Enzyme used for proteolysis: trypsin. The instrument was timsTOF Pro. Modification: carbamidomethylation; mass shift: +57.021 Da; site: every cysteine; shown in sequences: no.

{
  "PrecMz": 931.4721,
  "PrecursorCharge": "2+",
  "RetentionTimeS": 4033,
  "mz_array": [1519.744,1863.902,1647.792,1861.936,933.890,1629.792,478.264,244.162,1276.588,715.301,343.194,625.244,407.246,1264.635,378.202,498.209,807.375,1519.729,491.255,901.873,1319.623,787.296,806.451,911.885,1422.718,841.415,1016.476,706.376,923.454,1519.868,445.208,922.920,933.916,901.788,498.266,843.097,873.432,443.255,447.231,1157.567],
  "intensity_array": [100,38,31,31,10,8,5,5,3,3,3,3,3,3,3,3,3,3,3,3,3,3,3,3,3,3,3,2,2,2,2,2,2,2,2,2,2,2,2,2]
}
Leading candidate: TLQPGEMNSVVEVAYPK
Confidence: 90%
Molecular formula: C82H132N20O27S
Calculated mass: 1860.9292 Da
Explained intensity: 61%
Bonds covered: 6 of 16
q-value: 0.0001
Measured neutral mass: 1860.930 Da
Order not fixed by the main ion series: T1-L2, G5-V11, E12-V13, A14-Y15, P16-K17
Interpreted peaks:
1519.744 → y14
1647.792 → y15
1861.936 → parent
1629.792 → y15-H2O
478.264 → y4
244.162 → y2
343.194 → b3
1422.718 → y13
706.376 → y6